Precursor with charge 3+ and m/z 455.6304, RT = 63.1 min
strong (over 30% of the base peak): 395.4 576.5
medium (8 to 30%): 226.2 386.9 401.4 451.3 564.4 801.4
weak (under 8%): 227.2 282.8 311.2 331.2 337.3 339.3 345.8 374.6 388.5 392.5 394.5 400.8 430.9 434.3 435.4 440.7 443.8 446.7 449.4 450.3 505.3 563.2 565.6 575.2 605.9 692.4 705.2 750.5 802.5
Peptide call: (tmtpro)-SLAPQIK(tmtpro)
How sure: 99%
PTMs: a TMTpro tag on the N-terminus and a TMTpro tag on K7
Molecular formula: C50[13C]14H111N11[15N]4O16
Calculated mass: 1363.8684 Da
Intensity explained: 82%
Backbone bonds with an ion: 5 of 6
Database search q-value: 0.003
Protein: Argininosuccinate synthase (Ass1, P16460)
Taxon: Mus musculus
Precursor neutral mass: 1363.869 Da
Residues the ladder does not order: S1-L2
Ion assignments:
  226.2 y1++
  282.8 y2++
  337.3 b4++
  395.4 y4++
  401.4 b5++
  430.9 y5++
  451.3 y1
  564.4 y2
  576.5 b3
  801.4 b5
  802.5 b5 iso1

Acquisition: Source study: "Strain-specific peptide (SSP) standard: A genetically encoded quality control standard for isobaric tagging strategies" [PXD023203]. Material from Mus musculus was analysed. Sample details: material: liver; mixed channels: liver from 8 mouse strains (129S1/SvImJ, A/J, C57BL/6J, CAST/EiJ, NOD/ShiLtJ, NZO/HlLtJ, PWK/PhJ, WSB/EiJ). Digested with trypsin. Spectra were acquired by CID fragmentation; the instrument was Orbitrap Eclipse. Fragment tolerance: 0.5 m/z.